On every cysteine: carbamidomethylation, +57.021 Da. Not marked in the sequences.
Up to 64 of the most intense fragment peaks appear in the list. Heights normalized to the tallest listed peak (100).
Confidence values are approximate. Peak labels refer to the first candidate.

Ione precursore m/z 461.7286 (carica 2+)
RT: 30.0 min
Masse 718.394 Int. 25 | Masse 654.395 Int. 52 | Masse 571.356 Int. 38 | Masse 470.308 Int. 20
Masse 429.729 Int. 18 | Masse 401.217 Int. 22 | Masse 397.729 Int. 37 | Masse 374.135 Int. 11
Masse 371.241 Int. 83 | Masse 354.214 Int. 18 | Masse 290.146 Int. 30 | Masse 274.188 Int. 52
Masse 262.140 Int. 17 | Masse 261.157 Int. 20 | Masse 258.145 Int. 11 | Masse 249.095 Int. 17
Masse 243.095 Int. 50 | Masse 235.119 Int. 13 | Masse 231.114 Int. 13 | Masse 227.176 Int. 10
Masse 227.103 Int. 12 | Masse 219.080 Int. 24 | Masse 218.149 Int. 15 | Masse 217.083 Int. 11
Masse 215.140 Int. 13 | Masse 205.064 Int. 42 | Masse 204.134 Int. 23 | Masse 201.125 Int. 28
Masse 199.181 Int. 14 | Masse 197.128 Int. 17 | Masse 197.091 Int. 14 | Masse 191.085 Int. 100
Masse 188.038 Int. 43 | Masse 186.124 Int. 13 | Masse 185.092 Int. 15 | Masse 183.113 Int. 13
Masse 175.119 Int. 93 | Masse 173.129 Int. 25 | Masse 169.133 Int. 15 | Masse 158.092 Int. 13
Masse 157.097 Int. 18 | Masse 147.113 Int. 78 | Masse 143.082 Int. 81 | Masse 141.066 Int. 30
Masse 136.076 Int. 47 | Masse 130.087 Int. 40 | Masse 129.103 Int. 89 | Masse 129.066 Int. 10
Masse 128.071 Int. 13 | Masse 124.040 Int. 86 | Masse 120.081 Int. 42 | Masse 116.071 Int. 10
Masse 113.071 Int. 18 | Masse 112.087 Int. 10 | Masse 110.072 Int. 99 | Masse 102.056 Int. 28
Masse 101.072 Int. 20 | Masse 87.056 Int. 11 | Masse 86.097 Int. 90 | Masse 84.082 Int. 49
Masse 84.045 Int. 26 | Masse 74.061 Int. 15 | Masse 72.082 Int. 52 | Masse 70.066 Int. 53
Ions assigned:
imm P 70.07
imm V 72.08
imm T 74.06
imm R-NH3 112.09
b2-CH4SO 141.07
y1-NH3 158.09
y1 175.12
b2 205.06
y2 274.19
y3-NH3 354.21
y3 371.24
precursor-CH4SO(2+) 429.73
y4 470.31
y5 571.36
y6-CH4SO 654.40
y6 718.39
Assignment: GM(ox)M(ox)TVPVR
Reliability: 0.99
Modifications: oxidation on M2 and oxidation on M3
Precursor error: +1.6 ppm
Source protein: Peroxidase skpo-1 (skpo-1, Q20616)
Position in protein: 470-477
Measured neutral mass: 921.443 Da
Order not shown by the fragments: G1-M2

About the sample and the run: Species listed for the study: Caenorhabditis elegans and Homo sapiens. The proteins were cleaved with trypsin. Instrument: Q Exactive HF; fragmentation: HCD.